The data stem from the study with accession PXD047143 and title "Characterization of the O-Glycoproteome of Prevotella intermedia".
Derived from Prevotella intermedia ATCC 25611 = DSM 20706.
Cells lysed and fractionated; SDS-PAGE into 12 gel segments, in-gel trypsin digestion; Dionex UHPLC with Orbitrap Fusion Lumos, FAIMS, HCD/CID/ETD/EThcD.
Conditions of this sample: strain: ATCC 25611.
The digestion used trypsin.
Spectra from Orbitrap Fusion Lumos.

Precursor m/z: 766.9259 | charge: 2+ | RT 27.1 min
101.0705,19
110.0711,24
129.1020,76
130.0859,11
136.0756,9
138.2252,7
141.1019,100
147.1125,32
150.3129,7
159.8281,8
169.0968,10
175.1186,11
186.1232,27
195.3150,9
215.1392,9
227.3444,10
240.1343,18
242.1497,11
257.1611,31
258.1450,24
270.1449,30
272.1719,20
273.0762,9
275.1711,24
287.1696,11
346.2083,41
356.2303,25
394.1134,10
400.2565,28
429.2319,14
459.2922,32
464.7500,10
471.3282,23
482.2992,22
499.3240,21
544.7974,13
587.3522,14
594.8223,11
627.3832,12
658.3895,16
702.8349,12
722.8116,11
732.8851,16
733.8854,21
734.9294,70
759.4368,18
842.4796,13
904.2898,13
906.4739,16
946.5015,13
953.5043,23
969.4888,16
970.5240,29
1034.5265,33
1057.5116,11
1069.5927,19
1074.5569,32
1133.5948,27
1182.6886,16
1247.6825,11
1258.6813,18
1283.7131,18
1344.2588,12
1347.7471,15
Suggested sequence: [Carbamidomethyl]-KTLVQM[Oxidation]TAQLAQK, 50% / K[Carbamidomethyl]TLVQM[Oxidation]TAQLAQK, 40%
Precursor neutral mass: 1531.837 Da
Peak assignments, taking the likeliest candidate:
101.0705,19 <immonium Q>
110.0711,24 <?>
129.1020,76 <y1-H2O+>
130.0859,11 <y1-NH3+>
136.0756,9 <?>
138.2252,7 <?>
141.1019,100 <?>
147.1125,32 <y1+>
150.3129,7 <?>
159.8281,8 <?>
169.0968,10 <?>
175.1186,11 <?>
186.1232,27 <b1+>
195.3150,9 <?>
215.1392,9 <int. TL>
227.3444,10 <?>
240.1343,18 <?>
242.1497,11 <int. QL>
257.1611,31 <y2-H2O+>
258.1450,24 <y2-NH3+>
270.1449,30 <b2-NH3+>
272.1719,20 <?>
273.0762,9 <?>
275.1711,24 <y2+>
287.1696,11 <b2+>
346.2083,41 <y3+>
356.2303,25 <?>
394.1134,10 <?>
400.2565,28 <b3+>
429.2319,14 <b7-H2O++>
459.2922,32 <y4+>
464.7500,10 <b8-H2O++>
471.3282,23 <a4+>
482.2992,22 <b4-NH3+>
499.3240,21 <b4+>
544.7974,13 <?>
587.3522,14 <y5+>
594.8223,11 <?>
627.3832,12 <b5+>
658.3895,16 <y6+>
702.8349,12 <?>
722.8116,11 <?>
732.8851,16 <?>
733.8854,21 <?>
734.9294,70 <precursor-CH4SO++>
759.4368,18 <y7+>
842.4796,13 <?>
904.2898,13 <?>
906.4739,16 <y8+>
946.5015,13 <b8+>
953.5043,23 <?>
969.4888,16 <?>
970.5240,29 <?>
1034.5265,33 <y9+>
1057.5116,11 <?>
1069.5927,19 <y10-CH4SO+>
1074.5569,32 <b9+>
1133.5948,27 <y10+>
1182.6886,16 <y11-CH4SO+>
1247.6825,11 <?>
1258.6813,18 <b11+>
1283.7131,18 <?>
1344.2588,12 <?>
1347.7471,15 <?>